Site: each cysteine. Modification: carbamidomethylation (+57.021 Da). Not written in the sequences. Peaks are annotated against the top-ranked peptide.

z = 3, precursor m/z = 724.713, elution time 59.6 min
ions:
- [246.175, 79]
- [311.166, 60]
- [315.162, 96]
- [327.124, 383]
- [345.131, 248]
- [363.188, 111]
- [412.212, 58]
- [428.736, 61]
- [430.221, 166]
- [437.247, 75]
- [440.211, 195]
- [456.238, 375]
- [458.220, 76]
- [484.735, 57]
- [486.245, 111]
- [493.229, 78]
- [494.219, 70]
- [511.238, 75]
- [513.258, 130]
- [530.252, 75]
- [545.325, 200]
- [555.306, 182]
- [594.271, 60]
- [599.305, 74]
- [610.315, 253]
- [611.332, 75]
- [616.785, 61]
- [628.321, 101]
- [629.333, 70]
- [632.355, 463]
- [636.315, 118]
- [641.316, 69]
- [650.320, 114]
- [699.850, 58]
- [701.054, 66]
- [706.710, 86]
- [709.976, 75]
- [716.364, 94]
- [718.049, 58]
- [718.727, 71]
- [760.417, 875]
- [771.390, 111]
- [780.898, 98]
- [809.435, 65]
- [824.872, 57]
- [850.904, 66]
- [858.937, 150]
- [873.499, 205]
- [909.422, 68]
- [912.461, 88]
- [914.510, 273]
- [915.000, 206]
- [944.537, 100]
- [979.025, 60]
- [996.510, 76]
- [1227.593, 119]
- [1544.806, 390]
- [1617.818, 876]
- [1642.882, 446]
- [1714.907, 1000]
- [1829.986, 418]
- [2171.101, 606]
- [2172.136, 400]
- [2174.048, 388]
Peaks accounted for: 246.175: y2 +VK | 545.325: y5 +LDA | 632.355: y6 +S | 760.417: y7 +Q | 873.499: y8 +L | 437.247: y8^2+ | 944.537: y9 +A | 716.364: y13^2+ | 1544.806: y14 +I | 1714.907: y16 +AV | 914.510: y17^2+ +L | 458.220: b4 | 628.321: b6 +AV | 650.320: b12^2+ | 428.736: y8-17^2+ | 327.124: b3-18 | 440.211: b4-18 | 610.315: b6-18 | 641.316: b12-18^2+
ID: ESQLAVIKDDEALQSLDAVK
Conf.: 90%
Formula: C93H158N24O35; Share of listed intensity explained: 41%; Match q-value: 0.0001

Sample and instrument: The protease here was trypsin.